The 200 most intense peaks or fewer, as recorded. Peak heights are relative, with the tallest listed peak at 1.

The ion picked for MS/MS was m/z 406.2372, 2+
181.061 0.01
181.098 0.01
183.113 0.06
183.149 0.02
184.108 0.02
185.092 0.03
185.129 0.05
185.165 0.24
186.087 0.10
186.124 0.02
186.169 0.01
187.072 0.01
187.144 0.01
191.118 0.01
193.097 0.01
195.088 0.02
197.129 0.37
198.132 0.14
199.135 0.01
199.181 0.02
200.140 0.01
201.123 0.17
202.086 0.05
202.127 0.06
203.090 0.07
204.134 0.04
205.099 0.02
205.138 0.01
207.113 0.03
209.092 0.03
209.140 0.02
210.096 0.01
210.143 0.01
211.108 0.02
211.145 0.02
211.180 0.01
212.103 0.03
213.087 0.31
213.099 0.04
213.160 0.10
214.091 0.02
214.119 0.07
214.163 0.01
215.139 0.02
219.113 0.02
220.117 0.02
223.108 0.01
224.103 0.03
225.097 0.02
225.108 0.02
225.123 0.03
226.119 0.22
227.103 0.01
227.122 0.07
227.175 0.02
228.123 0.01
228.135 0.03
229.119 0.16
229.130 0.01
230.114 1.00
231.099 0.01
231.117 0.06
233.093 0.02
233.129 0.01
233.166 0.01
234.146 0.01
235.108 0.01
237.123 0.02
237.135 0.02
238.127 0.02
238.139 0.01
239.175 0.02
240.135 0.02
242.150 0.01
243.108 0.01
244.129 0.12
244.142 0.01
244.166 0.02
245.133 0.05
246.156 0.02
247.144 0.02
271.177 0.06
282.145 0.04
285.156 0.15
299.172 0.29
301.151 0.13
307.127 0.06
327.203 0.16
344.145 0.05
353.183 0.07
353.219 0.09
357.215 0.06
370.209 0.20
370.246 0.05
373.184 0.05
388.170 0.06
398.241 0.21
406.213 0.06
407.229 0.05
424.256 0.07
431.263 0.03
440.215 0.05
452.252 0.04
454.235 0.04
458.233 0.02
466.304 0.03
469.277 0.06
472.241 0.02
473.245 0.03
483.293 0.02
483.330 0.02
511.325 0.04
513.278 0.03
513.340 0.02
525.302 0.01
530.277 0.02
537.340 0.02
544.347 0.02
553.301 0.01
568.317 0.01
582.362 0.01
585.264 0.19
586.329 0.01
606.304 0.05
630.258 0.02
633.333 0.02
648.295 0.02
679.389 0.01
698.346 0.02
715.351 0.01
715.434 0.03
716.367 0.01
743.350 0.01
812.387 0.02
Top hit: IVNALAPN [99%]
Mods: none; Monoisotopic mass: 810.4600 Da; Mass error: -0.1 ppm; Explained intensity: 43%; Cleavages seen: 5 of 7; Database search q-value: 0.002; Source protein: Glutamate--tRNA ligase, cytoplasmic (GUS1, P46655); Organism: Saccharomyces cerevisiae; Measured neutral mass: 810.460 Da; Specificity: one end was not made by the enzyme
Fragment annotation: {"185.165": "a2", "186.169": "a2 iso1", "212.103": "y2-H2O", "213.087": "y2-NH3", "213.160": "b2", "214.091": "y2-NH3 iso1", "214.163": "b2 iso1", "230.114": "y2", "231.117": "y2 iso1", "285.156": "int(VNA)", "299.172": "int(NAL)", "301.151": "y3", "327.203": "b3", "353.219": "int(ALAP)", "370.209": "int(NALA)", "370.246": "a4", "398.241": "b4", "483.330": "a5", "511.325": "b5", "582.362": "b6"}

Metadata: The sample was obtained from Saccharomyces cerevisiae. Sample details: material: affinity pull-down eluate. Protease used: trypsin. Acquired on Orbitrap Fusion Lumos. The software merged each recognised isotope cluster into one peak at charge 1.